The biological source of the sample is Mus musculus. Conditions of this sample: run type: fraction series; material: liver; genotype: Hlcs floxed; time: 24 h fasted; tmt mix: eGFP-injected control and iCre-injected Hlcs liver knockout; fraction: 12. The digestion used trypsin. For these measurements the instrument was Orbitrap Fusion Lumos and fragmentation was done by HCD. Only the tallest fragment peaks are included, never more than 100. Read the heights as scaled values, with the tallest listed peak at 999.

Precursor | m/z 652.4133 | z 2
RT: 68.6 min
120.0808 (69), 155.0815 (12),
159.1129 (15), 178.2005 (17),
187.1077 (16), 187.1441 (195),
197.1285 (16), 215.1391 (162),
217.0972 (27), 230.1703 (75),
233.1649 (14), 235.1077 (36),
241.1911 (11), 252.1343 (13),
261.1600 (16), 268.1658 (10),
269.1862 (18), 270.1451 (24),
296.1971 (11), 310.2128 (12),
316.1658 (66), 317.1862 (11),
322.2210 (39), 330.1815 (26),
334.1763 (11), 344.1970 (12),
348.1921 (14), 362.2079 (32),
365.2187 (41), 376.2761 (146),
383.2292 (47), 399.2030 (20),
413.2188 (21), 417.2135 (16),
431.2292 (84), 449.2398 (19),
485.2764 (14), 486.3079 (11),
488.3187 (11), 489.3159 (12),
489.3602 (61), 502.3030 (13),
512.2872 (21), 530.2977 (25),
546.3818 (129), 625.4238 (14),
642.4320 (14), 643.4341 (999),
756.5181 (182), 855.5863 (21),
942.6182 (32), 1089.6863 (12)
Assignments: 643.4341 (y4), 187.1441 (a2), 756.5181 (y5), 215.1391 (b2), 376.2761 (y1), 546.3818 (y3), 431.2292 (b4-H2O), 230.1703 (tag ion), 120.0808 (immonium F), 316.1658 (internal-FSV-H2O), 489.3602 (y2), 235.1077 (internal-FS), 362.2079 (b3), 942.6182 (y7), 217.0972 (internal-FS-H2O), 330.1815 (internal-LFS-H2O), 530.2977 (b5-H2O), 855.5863 (y6), 449.2398 (b4), 197.1285 (b2-H2O), 261.1600 (internal-LF), 187.1077 (internal-SV), 159.1129 (internal-SV-CO), 625.4238 (y4-H2O), 233.1649 (internal-LF-CO), 348.1921 (internal-LFS), 310.2128 (internal-VLP), 344.1970 (b3-H2O), 155.0815 (internal-PG), 1089.6863 (y8), 334.1763 (internal-FSV), 268.1658 (internal-LPG)
Potential peptides: {"TLFSVLPGLK[+229.1629]": 0.99}
Mods: a TMT 6/10/11-plex tag on K10 | Formula: C60[13C]4H107N12[15N]O15 | Monoisotopic mass: 1302.8114 Da | Source protein: Inter alpha-trypsin inhibitor, heavy chain 4 (Itih4, A6X935) | Location: 829-838 | Protein's organism: Mus musculus